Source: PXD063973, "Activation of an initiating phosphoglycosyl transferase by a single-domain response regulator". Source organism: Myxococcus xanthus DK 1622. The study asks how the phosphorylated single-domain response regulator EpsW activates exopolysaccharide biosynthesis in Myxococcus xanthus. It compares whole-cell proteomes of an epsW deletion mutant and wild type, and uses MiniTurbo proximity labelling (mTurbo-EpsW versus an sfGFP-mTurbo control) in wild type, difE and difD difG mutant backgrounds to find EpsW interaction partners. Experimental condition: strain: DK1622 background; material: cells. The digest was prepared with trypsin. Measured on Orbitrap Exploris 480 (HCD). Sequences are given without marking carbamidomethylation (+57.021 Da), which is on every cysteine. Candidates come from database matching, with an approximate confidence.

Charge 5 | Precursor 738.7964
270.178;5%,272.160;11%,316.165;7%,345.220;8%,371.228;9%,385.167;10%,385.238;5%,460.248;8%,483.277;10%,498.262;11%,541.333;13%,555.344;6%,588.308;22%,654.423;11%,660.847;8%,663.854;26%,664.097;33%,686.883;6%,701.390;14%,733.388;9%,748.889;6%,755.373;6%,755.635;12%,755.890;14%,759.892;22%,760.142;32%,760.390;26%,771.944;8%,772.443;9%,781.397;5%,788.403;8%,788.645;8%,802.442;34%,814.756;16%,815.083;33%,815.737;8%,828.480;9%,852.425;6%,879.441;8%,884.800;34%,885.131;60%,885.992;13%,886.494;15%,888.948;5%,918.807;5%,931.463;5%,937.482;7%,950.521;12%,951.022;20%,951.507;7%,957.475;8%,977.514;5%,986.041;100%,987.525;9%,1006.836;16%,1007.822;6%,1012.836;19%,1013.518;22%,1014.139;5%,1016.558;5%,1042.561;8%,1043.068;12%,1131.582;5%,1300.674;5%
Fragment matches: 498.262 -> y4, 660.847 -> y13(2+), 888.948 -> y17(2+), 814.756 -> y23(3+), 884.800 -> y25(3+) +PL, 937.482 -> y27(3+) +GT, 1012.836 -> y29(3+) +PE, 270.178 -> b3 +AVV, 371.228 -> b4 +T, 541.333 -> b6 +GL, 654.423 -> b7 +L, 1013.518 -> b20-NH3(2+), 815.083 -> y23(3+) 13C, 885.131 -> y25(3+) 13C
Sequence: AVVTGLLPEGTPLTEAQVHEVLDAVDRAPAAAPPER, probability 90%
Mods: none | Error: +0.9 ppm | Share of listed intensity explained: 28% | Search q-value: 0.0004 | Protein: Peptidase, M16 (Pitrilysin) family (MXAN_1141, Q1DD72) | Location: 469-504 | Species: Myxococcus xanthus | Neutral mass: 3688.946 Da
Further peaks fit a co-eluting peptide: MIAEDLGIKLDTITLQDLGR/3 at m/z 739.07, with 316.165 -> b3, 345.220 -> y3, 460.248 -> y4, 588.308 -> y5, 701.390 -> y6, 802.442 -> y7, 1300.674 -> b12